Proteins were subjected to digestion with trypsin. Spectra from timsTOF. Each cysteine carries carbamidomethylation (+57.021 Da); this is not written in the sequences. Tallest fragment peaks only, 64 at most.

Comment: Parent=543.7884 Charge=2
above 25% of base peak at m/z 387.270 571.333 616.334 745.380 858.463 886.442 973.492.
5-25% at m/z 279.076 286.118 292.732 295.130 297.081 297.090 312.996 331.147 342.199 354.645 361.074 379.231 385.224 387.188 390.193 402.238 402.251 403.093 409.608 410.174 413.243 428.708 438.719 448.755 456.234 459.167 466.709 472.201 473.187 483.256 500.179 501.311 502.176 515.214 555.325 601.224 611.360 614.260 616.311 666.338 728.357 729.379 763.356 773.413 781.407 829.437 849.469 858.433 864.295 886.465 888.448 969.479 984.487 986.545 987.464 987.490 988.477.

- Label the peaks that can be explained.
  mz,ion
402.24,y(3)
501.31,y(4)
616.33,y(5)
745.38,y(6)
858.46,y(7)
973.49,y(8)
342.20,b(3)
728.36,y(6)-NH3
472.20,int. EDVQ
473.19,int. DLED

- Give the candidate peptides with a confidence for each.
  #1 LDLEDVQVR | confident, 99%

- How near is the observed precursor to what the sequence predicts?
  Computed m/z 543.7931, giving -8.7 ppm error.

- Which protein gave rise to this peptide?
  Structural maintenance of chromosomes protein (SMC4, E1BMZ9), residues 393 to 401.

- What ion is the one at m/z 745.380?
  The ion observed at m/z 745.380 is y(6). It represents the last 6 residues (EDVQVR), charge 1+.